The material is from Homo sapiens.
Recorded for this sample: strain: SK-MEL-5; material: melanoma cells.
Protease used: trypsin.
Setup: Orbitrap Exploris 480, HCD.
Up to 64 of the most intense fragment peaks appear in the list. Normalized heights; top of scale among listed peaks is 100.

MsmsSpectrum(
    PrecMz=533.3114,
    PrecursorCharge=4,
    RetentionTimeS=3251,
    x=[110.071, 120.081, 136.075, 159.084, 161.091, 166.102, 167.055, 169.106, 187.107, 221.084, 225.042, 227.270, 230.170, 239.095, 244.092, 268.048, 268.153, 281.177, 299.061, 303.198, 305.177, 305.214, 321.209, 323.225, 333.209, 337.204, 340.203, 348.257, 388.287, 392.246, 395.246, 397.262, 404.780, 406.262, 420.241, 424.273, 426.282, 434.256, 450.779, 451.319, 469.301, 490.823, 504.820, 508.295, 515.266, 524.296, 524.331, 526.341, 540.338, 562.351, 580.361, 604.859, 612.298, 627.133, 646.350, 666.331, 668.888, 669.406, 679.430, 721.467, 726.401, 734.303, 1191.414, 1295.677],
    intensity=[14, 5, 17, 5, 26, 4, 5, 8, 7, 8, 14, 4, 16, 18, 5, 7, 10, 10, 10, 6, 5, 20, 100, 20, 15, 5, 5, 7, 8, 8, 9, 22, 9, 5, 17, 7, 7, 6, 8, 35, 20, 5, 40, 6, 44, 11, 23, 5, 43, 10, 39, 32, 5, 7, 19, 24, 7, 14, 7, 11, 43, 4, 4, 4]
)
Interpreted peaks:
305.214 → whole tag
348.257 → a1
404.780 → b2(2+)
451.319 → y1
469.301 → b3(2+)
504.820 → b4(2+)
540.338 → b5(2+)
562.351 → y2-18
580.361 → y2
604.859 → b6(2+)
668.888 → b7(2+)
679.430 → y3
726.401 → b8(2+)
Proposed sequence: (tmtpro)-AK(tmtpro)EAAEQDVEK(tmtpro)
Confidence in the match: 0.99
Close rivals: none
Modified residues: a TMTpro tag on the N-terminus, a TMTpro tag on K2 and a TMTpro tag on K11; Chemical formula: C74[13C]21H159N17[15N]6O30; Calculated mass: 2129.2150 Da; Precursor error: +0.7 ppm; Matched intensity: 33%; Protein: Large ribosomal subunit protein eL13 (RPL13, P26373); Order not fixed by the main ion series: A1-K2